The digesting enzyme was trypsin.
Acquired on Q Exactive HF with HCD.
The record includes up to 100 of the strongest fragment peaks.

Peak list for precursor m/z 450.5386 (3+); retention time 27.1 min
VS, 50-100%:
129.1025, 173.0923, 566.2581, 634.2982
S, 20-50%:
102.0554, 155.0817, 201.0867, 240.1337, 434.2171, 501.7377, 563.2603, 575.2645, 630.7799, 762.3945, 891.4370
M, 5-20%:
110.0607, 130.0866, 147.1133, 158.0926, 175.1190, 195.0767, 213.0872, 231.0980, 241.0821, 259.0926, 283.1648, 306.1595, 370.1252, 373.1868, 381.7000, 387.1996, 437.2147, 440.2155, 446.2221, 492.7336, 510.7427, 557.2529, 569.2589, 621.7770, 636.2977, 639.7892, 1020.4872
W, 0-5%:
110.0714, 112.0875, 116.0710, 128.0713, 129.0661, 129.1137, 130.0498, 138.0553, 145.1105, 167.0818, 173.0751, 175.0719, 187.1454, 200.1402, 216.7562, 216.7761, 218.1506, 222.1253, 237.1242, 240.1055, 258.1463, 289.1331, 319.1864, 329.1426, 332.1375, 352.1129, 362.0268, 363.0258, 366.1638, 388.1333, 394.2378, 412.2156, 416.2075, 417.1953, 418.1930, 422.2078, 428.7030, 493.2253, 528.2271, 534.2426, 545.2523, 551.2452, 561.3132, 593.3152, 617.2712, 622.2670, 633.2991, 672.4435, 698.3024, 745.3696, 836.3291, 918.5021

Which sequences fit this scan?
AEEEEKAEQMR
Match probability: 0.99

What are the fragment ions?
175.12	y1
306.16	y2
434.22	y3
563.26	y4
634.30	y5
762.39	y6
381.70	y6++
891.44	y7
446.22	y7++
1020.49	y8
510.74	y8++
575.26	y9++
639.79	y10++
201.09	b2
158.09	y1-NH3
289.13	y2-NH3
416.21	y3-H2O
417.20	y3-NH3
545.25	y4-H2O
617.27	y5-NH3
745.37	y6-NH3
373.19	y6-NH3++
437.21	y7-H2O++
501.74	y8-H2O++
566.26	y9-H2O++
630.78	y10-H2O++
698.30	b6-H2O
173.09	a2
200.14	int. KA
231.10	int. EE-CO
240.13	int. EK-H2O
241.08	int. EE-H2O
258.15	int. EK
259.09	int. EE
370.13	int. EEE-H2O
388.13	int. EEE
102.06	E immonium
112.09	R-NH3 immonium
129.11	R immonium

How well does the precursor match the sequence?
Referenced to the computed m/z of 450.5382, the error is +0.8 ppm.